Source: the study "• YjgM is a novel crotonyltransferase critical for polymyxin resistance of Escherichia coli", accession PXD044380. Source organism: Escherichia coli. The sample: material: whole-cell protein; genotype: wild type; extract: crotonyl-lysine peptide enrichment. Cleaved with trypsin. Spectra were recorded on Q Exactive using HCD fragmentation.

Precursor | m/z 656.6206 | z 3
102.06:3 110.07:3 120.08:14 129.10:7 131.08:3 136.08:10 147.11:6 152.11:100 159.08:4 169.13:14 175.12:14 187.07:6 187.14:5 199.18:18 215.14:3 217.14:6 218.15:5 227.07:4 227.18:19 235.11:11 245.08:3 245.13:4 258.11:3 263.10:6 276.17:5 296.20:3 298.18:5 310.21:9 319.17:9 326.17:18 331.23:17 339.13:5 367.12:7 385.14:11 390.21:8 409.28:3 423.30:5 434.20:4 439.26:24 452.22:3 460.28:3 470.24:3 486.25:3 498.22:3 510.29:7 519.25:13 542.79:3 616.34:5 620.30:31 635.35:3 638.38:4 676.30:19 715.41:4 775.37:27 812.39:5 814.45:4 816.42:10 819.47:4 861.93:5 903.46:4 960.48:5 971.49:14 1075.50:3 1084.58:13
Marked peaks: 175.12 is y1 | 276.17 is y2 | 390.21 is y3 | 519.25 is y4 | 620.30 is y5 | 816.42 is y6 | 903.46 is y7 | 960.48 is y8 | 1075.50 is y9 | 245.08 is b2 | 227.07 is b2-H2O | 385.14 is b4-H2O | 498.22 is b5-H2O | 102.06 is a1 | 120.08 is immonium F
Best hit: EDGTIDFDDGSK[Crotonyl]TENTR [secure]
Modified residues: crotonylation on K12 | Calculated monoisotopic mass: 1966.8392 Da | Cleavages seen: 10 of 16 | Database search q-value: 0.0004 | Protein match: Phosphoenolpyruvate carboxykinase (ATP) (pckA, Q8X733)